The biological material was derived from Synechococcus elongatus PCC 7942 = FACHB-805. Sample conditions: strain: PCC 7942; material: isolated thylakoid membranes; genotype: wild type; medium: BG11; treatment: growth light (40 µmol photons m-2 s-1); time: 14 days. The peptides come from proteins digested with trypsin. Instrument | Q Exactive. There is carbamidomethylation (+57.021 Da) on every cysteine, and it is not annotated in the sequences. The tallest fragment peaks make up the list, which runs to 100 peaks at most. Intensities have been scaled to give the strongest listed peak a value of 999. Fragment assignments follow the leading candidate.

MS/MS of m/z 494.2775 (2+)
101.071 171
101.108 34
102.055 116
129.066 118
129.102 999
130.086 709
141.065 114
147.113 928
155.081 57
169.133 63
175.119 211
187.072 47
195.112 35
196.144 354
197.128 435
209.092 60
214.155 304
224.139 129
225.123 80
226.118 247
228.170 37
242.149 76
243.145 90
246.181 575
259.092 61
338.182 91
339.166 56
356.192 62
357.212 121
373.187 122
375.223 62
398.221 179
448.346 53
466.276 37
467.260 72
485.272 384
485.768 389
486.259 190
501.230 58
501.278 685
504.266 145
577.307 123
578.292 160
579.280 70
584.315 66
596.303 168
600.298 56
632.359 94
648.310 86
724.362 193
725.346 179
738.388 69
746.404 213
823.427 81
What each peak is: 101.071 a(1), 101.108 imm. K, 102.055 imm. E, 129.102 y(1)-H2O, 130.086 y(1)-NH3, 147.113 y(1), 214.155 a(2), 224.139 b(2)-H2O, 225.123 b(2)-NH3, 228.170 y(2)-H2O, 242.149 b(2), 243.145 internal NK, 246.181 y(2), 259.092 internal EE, 338.182 b(3)-H2O, 339.166 b(3)-NH3, 356.192 b(3), 357.212 y(3)-H2O, 375.223 y(3), 466.276 b(4)-H2O, 467.260 b(4)-NH3, 485.272 prec-H2O 2+, 485.768 prec-NH3 2+, 486.259 y(4)-H2O, 501.230 internal NKEE, 504.266 y(4), 596.303 b(5)-NH3, 632.359 y(5), 724.362 b(6)-H2O, 725.346 b(6)-NH3, 746.404 y(6), 823.427 b(7)-H2O
Sequences that fit:
- QLNKEEVK	99%
Chemical formula: C42H74N12O15
Theoretical neutral mass: 986.5397 Da
Matched intensity: 67%